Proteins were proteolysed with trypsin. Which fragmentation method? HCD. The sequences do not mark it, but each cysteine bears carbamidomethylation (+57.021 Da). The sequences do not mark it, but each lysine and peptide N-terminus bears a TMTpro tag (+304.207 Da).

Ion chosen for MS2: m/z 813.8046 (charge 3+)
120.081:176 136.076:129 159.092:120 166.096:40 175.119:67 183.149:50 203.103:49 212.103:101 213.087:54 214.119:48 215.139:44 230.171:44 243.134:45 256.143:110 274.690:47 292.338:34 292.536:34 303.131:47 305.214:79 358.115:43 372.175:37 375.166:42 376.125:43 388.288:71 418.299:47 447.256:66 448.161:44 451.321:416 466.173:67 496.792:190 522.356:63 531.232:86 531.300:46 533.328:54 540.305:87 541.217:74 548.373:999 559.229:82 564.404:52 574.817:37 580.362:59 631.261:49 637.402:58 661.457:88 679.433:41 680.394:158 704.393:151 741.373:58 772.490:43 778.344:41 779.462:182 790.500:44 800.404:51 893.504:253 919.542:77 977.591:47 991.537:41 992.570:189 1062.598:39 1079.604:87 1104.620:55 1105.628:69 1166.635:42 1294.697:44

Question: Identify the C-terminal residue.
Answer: K = lysine.

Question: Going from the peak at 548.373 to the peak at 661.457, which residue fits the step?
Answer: The interval measures 113.084 and matches leucine or isoleucine (L/I), residue mass 113.084.

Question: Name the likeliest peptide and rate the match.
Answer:
1) IDFVNVSSQLLEELPK, 99%

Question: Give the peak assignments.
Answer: 120.081 = F immonium | 214.119 = int. VN | 215.139 = int. LE-28 | 243.134 = int. LE | 274.690 = y2^2+ | 303.131 = int. SSQ | 305.214 = tag ion | 372.175 = int. LEE | 418.299 = b1 | 451.321 = y1 | 533.328 = b2 | 548.373 = y2 | 661.457 = y3 | 680.394 = b3 | 772.490 = y4-18 | 779.462 = b4 | 790.500 = y4 | 893.504 = b5 | 919.542 = y5 | 992.570 = b6 | 1079.604 = b7 | 1166.635 = b8 | 1294.697 = b9

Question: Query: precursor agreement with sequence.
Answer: Computed m/z 813.8045, giving +0.1 ppm error.

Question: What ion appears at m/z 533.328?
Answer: m/z 533.328 corresponds to b2, i.e. the first 2 residues (ID), charge 1+.

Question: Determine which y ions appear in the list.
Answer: y1, y2, y3, y4 and y5.